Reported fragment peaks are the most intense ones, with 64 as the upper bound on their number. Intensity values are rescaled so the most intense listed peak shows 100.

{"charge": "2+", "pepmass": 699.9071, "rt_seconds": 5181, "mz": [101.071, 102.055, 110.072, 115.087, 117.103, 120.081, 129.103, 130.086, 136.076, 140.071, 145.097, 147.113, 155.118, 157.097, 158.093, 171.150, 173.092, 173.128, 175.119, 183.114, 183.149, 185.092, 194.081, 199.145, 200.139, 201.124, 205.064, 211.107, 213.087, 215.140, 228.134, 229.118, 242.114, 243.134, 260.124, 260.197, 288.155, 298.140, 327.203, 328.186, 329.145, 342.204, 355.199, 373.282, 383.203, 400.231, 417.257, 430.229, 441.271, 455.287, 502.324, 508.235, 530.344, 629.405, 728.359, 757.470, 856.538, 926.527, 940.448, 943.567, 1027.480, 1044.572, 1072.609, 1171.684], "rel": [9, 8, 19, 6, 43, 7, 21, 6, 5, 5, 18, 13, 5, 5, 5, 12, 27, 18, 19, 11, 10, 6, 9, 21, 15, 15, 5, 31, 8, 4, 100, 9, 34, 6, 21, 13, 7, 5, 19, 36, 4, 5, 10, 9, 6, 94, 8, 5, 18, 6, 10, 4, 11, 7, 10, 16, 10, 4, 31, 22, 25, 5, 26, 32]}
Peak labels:
147.113,y1+ +K
417.257,y3+ +NR
530.344,y4+ +L
629.405,y5+ +V
757.470,y6+ +Q
856.538,y7+ +V
943.567,y8+ +S
1072.609,y9+ +E
1171.684,y10+ +V
228.134,b2+ +VQ
327.203,b3+ +V
129.103,y1-H2O+
130.086,y1-NH3+
400.231,y3-NH3+
211.107,b2-NH3+
200.139,a2+
201.124,internal VE-CO
229.118,internal VE
101.071,imm Q
102.055,imm E
Best match: VQVESVQVLNRK, probability 99%
Backbone bonds with an ion: 9 of 11
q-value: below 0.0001
Source protein: Large ribosomal subunit protein uL23 (rplW, Q7WRC3)
Measured neutral mass: 1397.800 Da
Order not fixed by the main ion series: V1-Q2, N10-R11

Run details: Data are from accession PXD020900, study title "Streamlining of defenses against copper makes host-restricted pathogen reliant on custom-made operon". The sample is from Bordetella bronchiseptica. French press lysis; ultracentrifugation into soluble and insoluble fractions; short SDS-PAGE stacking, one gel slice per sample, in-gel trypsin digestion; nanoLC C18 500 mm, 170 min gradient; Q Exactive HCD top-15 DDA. Experimental condition: material: cells; medium: Stainer-Scholte medium. Protein digestion was performed with trypsin. Tandem mass spectra were obtained on Q Exactive.